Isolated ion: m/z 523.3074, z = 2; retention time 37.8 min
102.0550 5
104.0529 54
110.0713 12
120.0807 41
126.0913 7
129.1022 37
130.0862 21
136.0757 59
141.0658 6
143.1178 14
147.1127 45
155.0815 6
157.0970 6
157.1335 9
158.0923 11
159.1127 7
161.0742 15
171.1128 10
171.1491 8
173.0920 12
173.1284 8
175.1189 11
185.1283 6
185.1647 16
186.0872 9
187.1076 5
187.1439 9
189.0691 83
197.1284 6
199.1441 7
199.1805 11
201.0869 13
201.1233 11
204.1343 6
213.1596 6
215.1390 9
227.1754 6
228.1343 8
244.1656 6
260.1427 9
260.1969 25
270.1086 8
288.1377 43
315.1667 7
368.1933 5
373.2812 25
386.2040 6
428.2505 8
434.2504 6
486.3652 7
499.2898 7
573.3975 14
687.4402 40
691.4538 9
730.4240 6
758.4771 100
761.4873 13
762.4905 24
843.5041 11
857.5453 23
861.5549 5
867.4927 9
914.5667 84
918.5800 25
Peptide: MGVANSILIK [99%]
Modified residues: none
Precursor error: +0.1 ppm
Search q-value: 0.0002
Measured neutral mass: 1044.600 Da
Stretches of unproven order: none
Annotation: 104.0529 (imm(M)); 129.1022 (y1-H2O); 130.0862 (y1-NH3); 143.1178 (internal VA-CO); 147.1127 (y1); 157.0970 (internal GV); 158.0923 (internal AN-CO); 161.0742 (a2); 171.1128 (internal VA); 173.1284 (internal SI-CO); 186.0872 (internal AN); 189.0691 (b2); 199.1805 (internal IL-CO); 201.1233 (internal SI); 227.1754 (internal IL); 228.1343 (internal GVA); 260.1427 (a3); 260.1969 (y2); 288.1377 (b3); 315.1667 (internal NSI); 373.2812 (y3); 386.2040 (internal ANSI); 428.2505 (internal NSIL); 486.3652 (y4); 573.3975 (y5); 687.4402 (y6); 758.4771 (y7); 857.5453 (y8); 914.5667 (y9)

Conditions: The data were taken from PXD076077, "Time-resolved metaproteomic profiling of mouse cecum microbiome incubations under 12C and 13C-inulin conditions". Protease used: trypsin. Which instrument and fragmentation? Orbitrap Fusion and HCD.